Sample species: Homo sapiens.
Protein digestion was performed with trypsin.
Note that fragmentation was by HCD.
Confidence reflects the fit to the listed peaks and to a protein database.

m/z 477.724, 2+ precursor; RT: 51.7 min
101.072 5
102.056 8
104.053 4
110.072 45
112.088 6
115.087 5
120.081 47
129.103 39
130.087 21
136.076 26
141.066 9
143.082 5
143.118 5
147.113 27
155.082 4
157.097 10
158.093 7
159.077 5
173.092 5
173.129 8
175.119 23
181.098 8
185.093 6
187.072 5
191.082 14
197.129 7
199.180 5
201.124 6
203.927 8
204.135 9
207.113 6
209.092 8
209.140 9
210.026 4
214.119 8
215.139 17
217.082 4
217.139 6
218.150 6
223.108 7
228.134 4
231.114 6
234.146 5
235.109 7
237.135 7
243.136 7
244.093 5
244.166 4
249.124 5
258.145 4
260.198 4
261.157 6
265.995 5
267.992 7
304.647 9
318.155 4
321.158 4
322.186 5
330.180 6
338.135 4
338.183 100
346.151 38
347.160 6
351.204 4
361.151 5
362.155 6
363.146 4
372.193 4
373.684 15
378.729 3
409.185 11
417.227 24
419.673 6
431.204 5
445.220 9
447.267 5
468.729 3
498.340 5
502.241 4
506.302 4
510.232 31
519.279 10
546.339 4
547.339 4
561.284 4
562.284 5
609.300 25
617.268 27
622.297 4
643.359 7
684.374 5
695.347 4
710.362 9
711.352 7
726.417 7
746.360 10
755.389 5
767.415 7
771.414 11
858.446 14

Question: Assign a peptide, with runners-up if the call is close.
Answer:
1. [Gln->pyro-Glu]-QPHVGDYR (confidence 99%)

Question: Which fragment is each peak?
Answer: 338.18: y2+; 110.07: imm. H; 346.15: b3+; 510.23: y4+; 617.27: b6+; 136.08: imm. Y; 609.30: y5+; 417.23: a4+; 175.12: y1+; 373.68: y6++; 191.08: b2-H2O+; 409.19: int HVGD; 746.36: y6+; 445.22: b4+; 181.10: a2+; 209.09: b2+; 158.09: y1-NH3+; 112.09: imm. R-NH3; 101.07: imm. Q; 321.16: y2-NH3+; 318.16: a3+; 502.24: b5+

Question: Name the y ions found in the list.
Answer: y1, y2, y4, y5 and y6.

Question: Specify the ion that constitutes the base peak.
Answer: m/z 338.183 is due to y2+, that is, the last 2 residues (YR), charge 1+.